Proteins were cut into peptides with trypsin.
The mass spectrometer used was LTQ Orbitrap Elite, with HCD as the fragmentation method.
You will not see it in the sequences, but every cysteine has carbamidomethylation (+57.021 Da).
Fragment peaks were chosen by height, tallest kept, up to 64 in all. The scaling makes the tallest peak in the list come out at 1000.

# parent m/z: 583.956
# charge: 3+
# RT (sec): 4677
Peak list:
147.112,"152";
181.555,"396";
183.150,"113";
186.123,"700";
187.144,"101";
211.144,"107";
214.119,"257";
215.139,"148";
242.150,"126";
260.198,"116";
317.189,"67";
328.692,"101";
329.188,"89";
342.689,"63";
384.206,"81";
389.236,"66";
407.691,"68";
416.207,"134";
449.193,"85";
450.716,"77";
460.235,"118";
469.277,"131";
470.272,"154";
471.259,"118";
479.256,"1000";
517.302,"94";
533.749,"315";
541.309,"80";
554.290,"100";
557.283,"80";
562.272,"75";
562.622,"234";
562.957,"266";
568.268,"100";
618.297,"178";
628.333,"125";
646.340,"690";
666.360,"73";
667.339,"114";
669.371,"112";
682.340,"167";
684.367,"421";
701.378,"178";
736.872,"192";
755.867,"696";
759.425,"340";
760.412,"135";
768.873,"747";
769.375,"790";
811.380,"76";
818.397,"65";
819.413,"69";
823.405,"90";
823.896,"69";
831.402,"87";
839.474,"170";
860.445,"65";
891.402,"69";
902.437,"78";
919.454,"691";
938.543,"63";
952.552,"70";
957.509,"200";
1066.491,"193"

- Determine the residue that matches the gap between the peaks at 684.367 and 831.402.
  That is a gap of 147.035, so it matches methionine (M) with oxidation (residue mass 147.035).

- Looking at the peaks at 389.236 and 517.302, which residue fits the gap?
  Peak-to-peak difference 128.066; matches glutamine (Q), residue mass 128.059.

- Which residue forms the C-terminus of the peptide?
  It is lysine (K).

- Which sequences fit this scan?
  NVKDQVM[Oxidation]CIEQEIK
Certainty: high
Runners-up: n/a

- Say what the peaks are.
  y1 at 147.112, a2 at 186.123, b2 at 214.119, y2 at 260.198, b6^2+ at 342.689, y3 at 389.236, b7-NH3^2+ at 407.691, b7^2+ at 416.207, y7^2+ at 460.235, internal VKDQ at 471.259, y4 at 517.302, y8^2+ at 533.749, p-CH4SO^3+ at 562.622, p-CH4SO^3+ iso1 at 562.957, b5-NH3 at 568.268, y5-H2O at 628.333, y5 at 646.340, b6-H2O at 666.360, b6-NH3 at 667.339, b6 at 684.367, y12-CH4SO^2+ at 736.872, y6 at 759.425, y12^2+ at 768.873, y12^2+ iso1 at 769.375, b7 at 831.402, y7-NH3 at 902.437, y7 at 919.454, y8 at 1066.491